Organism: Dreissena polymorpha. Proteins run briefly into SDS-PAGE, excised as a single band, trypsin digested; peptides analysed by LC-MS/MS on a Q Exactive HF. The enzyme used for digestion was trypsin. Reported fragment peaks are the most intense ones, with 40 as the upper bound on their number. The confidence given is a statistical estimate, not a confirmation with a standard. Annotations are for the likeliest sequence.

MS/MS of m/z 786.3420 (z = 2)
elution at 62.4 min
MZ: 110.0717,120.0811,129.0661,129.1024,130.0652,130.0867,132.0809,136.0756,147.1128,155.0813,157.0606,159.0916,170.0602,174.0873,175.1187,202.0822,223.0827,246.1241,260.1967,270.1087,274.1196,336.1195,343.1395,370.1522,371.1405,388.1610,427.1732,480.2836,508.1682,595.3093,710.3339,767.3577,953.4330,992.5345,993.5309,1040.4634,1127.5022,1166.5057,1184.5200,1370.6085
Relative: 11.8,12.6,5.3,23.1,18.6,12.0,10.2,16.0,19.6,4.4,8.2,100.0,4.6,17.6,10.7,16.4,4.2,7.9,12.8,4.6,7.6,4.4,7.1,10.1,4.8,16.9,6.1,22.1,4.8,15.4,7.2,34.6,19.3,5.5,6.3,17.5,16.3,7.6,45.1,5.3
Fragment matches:
imm W	159.09
y11	1184.52
y7	767.36
y1-H2O	129.10
y4	480.28
y1	147.11
y8	953.43
a2	174.09
y9	1040.46
b3	388.16
b2	202.08
y10	1127.50
imm Y	136.08
y5	595.31
y2	260.20
y1-NH3	130.09
b3-H2O	370.15
int(SW-CO)	246.12
int(SW)	274.12
y11-H2O	1166.51
y6	710.33
b4-H2O	427.17
y12	1370.61
int(DGY)	336.12
Peptide candidates: {"NSWGSSWGDDGYIK": "99%"}
Modifications: none
Chemical formula: C70H94N18O24
Matched intensity: 79%
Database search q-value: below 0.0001
Order taken from the database: N1-S2, G11-Y12